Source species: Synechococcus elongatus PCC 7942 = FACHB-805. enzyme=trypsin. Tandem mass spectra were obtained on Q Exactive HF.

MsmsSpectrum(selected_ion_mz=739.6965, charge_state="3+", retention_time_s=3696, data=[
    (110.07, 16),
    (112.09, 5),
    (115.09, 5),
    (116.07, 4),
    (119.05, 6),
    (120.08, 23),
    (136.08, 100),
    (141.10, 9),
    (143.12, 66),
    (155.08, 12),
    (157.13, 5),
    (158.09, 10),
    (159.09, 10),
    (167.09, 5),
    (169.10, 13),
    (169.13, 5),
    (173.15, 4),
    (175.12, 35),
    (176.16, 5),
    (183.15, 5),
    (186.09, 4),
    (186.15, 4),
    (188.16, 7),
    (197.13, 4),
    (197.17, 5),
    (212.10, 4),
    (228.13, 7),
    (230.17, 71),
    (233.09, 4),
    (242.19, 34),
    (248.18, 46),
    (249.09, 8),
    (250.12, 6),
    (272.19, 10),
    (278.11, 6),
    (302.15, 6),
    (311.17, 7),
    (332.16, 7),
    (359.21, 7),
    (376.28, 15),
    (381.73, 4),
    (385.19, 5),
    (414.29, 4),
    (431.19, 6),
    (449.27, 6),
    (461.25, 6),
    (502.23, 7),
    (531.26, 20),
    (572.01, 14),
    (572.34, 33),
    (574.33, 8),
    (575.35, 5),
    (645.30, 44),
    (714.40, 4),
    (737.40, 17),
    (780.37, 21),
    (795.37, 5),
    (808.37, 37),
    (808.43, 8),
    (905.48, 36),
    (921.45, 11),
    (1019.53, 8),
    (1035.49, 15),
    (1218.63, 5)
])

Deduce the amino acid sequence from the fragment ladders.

The precursor at m/z 739.6965, charge 3+, has a neutral mass of 2216.068 Da.

The y series is read from the C-terminus and starts from water plus a proton (19.018):
y1 175.12: +156.10 = R
y? 461.25: +286.13 = a gap, not read here
y? 574.33: +113.08 = L/I
y? 737.40: +163.07 = Y
y? 808.43: +71.03 = A
y? 905.48: +97.05 = P
y? 1019.53: +114.05 = N
The last y ion falls 1197.54 short of MH+, which corresponds to a gap, not read here

b-ion ladder, read starting at the N-terminus, from a single proton (1.007):
b1 359.21: +358.20 = E with the terminal +229.16
b3 531.26: +172.05 = tentatively D + G, order unknown
b4 645.30: +114.04 = N
b5 808.37: +163.07 = Y
b6 921.45: +113.08 = L/I
b7 1035.49: +114.04 = N

Across the two ladders, b 1035.49 to the complement of y 1019.53: 163.06 = Y

Partial sequence: [TMT6plex]-E(172.05 Da)NYLNYNPAYL(286.13 Da)R. L = Leu or Ile.

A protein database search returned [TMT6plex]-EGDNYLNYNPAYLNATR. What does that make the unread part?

GD accounts for the 172.05 gap (calc. 172.048).
NAT accounts for the 286.13 gap (calc. 286.128).
Whole peptide: calculated 2216.070 Da, measured 2216.068.

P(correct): 99%
Peak annotations:
mz,ion
175.12,y1+
461.25,y4+
574.33,y5+
737.40,y6+
808.43,y7+
905.48,y8+
1019.53,y9+
359.21,b1+
531.26,b3+
645.30,b4+
808.37,b5+
921.45,b6+
1035.49,b7+
158.09,y1-NH3+
780.37,a5+
332.16,PAY internal
112.09,immonium R-NH3
136.08,immonium Y
230.17,tag ion